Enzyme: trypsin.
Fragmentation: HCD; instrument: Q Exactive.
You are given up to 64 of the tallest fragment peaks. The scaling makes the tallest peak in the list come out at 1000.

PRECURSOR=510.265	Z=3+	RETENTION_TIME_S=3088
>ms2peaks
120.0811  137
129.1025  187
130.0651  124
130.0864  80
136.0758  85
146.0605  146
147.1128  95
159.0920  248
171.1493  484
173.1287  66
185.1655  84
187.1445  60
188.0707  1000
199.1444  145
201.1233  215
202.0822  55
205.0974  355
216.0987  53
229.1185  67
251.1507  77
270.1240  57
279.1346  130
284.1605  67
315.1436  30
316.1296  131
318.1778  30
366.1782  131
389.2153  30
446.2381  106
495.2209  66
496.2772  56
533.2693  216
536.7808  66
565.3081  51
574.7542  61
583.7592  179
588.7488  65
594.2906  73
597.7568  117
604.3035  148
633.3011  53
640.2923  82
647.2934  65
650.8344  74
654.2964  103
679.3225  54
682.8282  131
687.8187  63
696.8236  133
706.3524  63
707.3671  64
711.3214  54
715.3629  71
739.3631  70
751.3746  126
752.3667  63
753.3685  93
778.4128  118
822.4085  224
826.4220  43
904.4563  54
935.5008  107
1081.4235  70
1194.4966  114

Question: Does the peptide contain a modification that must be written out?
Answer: No, nothing to report.

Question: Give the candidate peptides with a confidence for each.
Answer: VEDLHLAFASGAGNK (0.99)

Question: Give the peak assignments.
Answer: y1 (147.1128), y3 (318.1778), y4 (389.2153), y5 (446.2381), y6 (533.2693), y7 (604.3035), y8 (751.3746), y9 (822.4085), y10 (935.5008), y11 2+ (536.7808), y13 2+ (650.8344), y14 2+ (715.3629), b2 (229.1185), b5 (594.2906), b6 (707.3671), b7 (778.4128), y1-H2O (129.1025), y1-NH3 (130.0864), y14-H2O 2+ (706.3524), b14-H2O 2+ (682.8282), a2 (201.1233), int(ASG) (216.0987), int(DLH) (366.1782), int(EDLH) (495.2209), immonium F (120.0811)

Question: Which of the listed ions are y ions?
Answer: y1, y3, y4, y5, y6, y7, y8, y9, y10, y11, y13 and y14.

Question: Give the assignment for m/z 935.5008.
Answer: The peak at m/z 935.5008 belongs to y10, i.e. the last 10 residues (LAFASGAGNK), charge 1+.

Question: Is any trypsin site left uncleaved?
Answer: Zero missed sites.